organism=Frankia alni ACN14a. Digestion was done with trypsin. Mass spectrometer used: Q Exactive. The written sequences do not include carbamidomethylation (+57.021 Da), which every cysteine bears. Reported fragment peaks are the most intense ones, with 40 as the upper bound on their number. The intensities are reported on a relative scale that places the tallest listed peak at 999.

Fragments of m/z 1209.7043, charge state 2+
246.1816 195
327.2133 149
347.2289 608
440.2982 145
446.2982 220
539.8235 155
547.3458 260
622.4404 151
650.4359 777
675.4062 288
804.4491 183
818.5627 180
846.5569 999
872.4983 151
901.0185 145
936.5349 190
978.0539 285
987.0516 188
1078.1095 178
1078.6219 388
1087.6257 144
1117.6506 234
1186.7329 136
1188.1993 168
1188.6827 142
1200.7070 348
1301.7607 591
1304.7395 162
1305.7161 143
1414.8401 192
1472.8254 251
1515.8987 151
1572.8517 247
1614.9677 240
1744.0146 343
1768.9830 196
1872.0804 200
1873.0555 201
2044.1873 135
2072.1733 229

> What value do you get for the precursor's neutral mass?
Neutral mass = 2 × (m/z − 1.00728) = 2417.394 Da.

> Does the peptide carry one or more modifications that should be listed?
No reportable modification.

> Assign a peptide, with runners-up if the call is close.
IGRLPIPVPSGVDITVEGATVTVK
Certainty: high

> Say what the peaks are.
246.1816 = y2; 327.2133 = b3; 347.2289 = y3; 440.2982 = b4; 446.2982 = y4; 547.3458 = y5; 622.4404 = a6; 650.4359 = b6; 675.4062 = y7; 804.4491 = y8; 818.5627 = a8; 846.5569 = b8; 872.4983 = b17++; 901.0185 = b18++; 936.5349 = b19++; 978.0539 = b20-H2O++; 987.0516 = b20++; 1078.1095 = b22-H2O++; 1117.6506 = y11; 1186.7329 = b12; 1200.7070 = parent-H2O++; 1301.7607 = b13; 1414.8401 = b14; 1515.8987 = b15; 1572.8517 = y16; 1614.9677 = b16; 1744.0146 = b17; 1768.9830 = y18; 1872.0804 = b19; 2044.1873 = a21; 2072.1733 = b21

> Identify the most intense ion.
The m/z 846.5569 peak is b8, meaning the first 8 residues (IGRLPIPV), charge 1+.